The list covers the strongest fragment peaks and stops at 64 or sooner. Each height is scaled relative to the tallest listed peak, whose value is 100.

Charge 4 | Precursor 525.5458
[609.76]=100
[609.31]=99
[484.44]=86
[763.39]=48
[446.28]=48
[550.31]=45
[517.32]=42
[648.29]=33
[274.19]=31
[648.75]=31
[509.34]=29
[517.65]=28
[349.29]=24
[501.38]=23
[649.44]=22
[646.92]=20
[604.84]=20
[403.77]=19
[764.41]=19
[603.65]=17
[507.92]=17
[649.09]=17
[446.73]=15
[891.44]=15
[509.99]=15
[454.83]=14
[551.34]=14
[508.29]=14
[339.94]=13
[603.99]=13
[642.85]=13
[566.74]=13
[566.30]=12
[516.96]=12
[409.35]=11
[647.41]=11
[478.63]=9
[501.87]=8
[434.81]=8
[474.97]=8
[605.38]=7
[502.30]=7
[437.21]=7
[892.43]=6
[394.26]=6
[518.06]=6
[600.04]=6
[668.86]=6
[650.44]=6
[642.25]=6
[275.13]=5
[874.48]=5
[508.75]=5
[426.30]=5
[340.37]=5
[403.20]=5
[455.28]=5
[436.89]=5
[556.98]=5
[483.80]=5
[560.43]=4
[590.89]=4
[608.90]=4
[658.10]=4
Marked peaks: 274.19 [y2], 403.20 [y3], 550.31 [y4], 763.39 [y6], 891.44 [y7], 446.28 [y7(2+)], 426.30 [b2(2+)], 454.83 [b3(2+)], 604.84 [b5(2+)], 668.86 [b6(2+)], 484.44 [b7(3+)], 517.32 [b8(3+)], 609.31 [b10(3+)], 874.48 [y7-NH3], 551.34 [y4+i], 764.41 [y6+i], 892.43 [y7+i]
Proposed peptide: [TMTpro]-NK[TMTpro]GHYQNVFEVR
Assignment confidence: very strong, 99%
Formula: C82[13C]14H149N23[15N]4O25
Calculated mass: 2098.1569 Da
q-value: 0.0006
Organism: Macaca mulatta
Measured neutral mass: 2098.154 Da
Residues whose order the peaks leave open: N1-K2, H4-Y5, V11-R12

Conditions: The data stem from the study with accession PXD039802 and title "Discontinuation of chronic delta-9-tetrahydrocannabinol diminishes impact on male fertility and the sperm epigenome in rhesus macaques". The sample material stems from Macaca mulatta. Experimental condition: run type: fraction series; material: seminal fluid; mixed conditions: pre-THC, moderate THC, heavy THC and post-discontinuation samples plus pooled reference. Protease for the digest: trypsin. Spectra from Orbitrap Fusion. Low-resolution MS/MS; allow 0.5 m/z on fragment masses.